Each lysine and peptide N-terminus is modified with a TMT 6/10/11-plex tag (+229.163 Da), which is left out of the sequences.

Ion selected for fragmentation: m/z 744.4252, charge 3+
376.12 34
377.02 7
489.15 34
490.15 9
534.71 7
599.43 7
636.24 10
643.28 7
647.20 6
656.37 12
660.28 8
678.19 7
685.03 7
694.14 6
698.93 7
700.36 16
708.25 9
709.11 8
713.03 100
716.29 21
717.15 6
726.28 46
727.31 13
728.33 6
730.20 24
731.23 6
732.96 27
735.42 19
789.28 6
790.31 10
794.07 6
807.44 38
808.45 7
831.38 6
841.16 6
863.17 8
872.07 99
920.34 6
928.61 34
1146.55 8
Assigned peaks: 376.12 y1, 489.15 y2, 636.24 y3, 807.44 y5, 920.34 y6, 730.20 b4, 534.71 b7^2, 599.43 b8^2, 656.37 b9^2, 713.03 b10^2, 872.07 b13^2, 928.61 b14^2, 790.31 y5-NH3, 1146.55 y8-NH3, 647.20 b9-H2O^2, 377.02 y1 13C, 490.15 y2 13C, 731.23 b4 13C, 808.45 y5 13C
First choice: SLNWPQLENIGNFIK
Est. probability: 0.90
Modified residues: only the fixed ones
Chemical formula: C98[13C]8H165N23[15N]2O27
Mass error: +1.0 ppm
Protein's organism: Homo sapiens
Neutral mass: 2230.254 Da

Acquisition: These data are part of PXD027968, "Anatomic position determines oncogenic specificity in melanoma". The sample originates from Homo sapiens. Sample details: strain: WM3918; material: melanoma cells; genotype: CRKL overexpression; extract: anti-V5 immunoprecipitation; multiplexed groups: V5-tagged CRKL bait (6 replicates) and untagged CRKL control (5 replicates). Digestion enzyme: trypsin. Instrument: Orbitrap Fusion Lumos (fragmentation by CID). MS2 resolution: low (0.5 m/z tolerance).